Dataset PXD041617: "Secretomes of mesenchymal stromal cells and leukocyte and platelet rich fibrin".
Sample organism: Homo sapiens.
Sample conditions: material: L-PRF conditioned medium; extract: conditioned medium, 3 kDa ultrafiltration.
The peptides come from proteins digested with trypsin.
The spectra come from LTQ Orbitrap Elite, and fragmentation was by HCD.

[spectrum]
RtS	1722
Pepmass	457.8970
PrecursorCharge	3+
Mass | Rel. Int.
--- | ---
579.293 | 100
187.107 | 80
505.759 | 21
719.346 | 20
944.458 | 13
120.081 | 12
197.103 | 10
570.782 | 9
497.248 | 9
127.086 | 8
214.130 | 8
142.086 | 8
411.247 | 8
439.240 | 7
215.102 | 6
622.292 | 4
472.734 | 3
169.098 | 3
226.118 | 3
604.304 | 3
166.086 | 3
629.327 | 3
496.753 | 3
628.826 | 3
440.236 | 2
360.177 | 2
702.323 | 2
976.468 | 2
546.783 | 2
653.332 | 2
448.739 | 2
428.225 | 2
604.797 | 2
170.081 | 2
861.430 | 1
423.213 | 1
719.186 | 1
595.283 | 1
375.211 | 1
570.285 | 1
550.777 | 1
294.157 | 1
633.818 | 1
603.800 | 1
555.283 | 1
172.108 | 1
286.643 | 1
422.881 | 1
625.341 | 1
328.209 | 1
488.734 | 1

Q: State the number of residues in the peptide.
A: Length: 12 residues.

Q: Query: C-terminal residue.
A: The residue is phenylalanine (F).

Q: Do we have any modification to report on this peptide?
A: No modifications to list.

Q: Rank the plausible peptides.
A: DVGRPQPGRENF (0.99)

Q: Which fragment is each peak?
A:
mz,ion
166.086,y1+
622.292,y5+
719.346,y6+
360.177,y6++
944.458,y8+
472.734,y8++
550.777,y9++
579.293,y10++
628.826,y11++
215.102,b2+
428.225,b4+
653.332,b6+
546.783,b10++
603.800,b11++
702.323,y6-NH3+
570.285,y10-H2O++
570.782,y10-NH3++
595.283,b11-NH3++
187.107,a2+
625.341,a6+
214.130,internal-GR
226.118,internal-PQ
439.240,internal-GRPQ
120.081,imm F
629.327,y11++ 13C